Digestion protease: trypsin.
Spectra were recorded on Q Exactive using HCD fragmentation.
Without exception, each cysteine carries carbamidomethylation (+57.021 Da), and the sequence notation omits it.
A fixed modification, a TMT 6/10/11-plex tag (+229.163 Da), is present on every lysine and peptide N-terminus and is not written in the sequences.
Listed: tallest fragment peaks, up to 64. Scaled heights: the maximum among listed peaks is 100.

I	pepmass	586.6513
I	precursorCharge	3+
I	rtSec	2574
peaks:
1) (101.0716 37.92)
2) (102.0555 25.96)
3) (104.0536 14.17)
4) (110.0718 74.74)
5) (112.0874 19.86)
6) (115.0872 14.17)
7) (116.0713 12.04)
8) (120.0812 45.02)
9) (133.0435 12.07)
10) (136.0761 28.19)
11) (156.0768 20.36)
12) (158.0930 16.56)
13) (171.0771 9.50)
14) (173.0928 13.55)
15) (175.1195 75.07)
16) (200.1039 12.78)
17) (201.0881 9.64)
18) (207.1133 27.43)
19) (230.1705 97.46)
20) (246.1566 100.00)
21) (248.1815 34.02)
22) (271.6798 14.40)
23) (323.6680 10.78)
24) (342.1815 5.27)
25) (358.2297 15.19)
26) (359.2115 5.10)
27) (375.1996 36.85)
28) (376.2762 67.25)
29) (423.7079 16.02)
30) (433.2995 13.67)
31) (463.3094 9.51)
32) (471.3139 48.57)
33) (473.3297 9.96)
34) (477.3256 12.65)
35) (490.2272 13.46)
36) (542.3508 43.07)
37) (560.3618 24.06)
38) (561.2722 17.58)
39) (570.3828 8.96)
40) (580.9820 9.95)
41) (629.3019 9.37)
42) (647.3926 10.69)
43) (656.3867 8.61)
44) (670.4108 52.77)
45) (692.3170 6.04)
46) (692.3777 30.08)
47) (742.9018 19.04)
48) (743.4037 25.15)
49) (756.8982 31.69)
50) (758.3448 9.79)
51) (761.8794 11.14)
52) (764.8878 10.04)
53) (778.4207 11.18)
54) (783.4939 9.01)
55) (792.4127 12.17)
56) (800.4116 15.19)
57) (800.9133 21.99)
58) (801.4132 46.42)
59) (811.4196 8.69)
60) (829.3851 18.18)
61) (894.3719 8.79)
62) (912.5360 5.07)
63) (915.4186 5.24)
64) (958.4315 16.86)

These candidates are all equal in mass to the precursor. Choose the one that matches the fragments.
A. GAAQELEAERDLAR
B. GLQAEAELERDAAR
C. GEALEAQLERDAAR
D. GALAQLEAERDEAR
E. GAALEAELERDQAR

Choose D, GALAQLEAERDEAR.

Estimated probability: 99%
Ion assignments: imm(Q) at 101.07; imm(E) at 102.06; imm(R-NH3) at 112.09; y1-NH3 at 158.09; y1 at 175.12; whole tag at 230.17; y2 at 246.16; y5^2+ at 323.67; b2 at 358.23; y3 at 375.20; y7^2+ at 423.71; b3 at 471.31; y4 at 490.23; b4 at 542.35; y5-NH3 at 629.30; b5 at 670.41; b11^2+ at 692.38; b12^2+ at 756.90; y6-NH3 at 758.34; b6 at 783.49; b13^2+ at 792.41; y7-NH3 at 829.39; b7 at 912.54; y8-NH3 at 958.43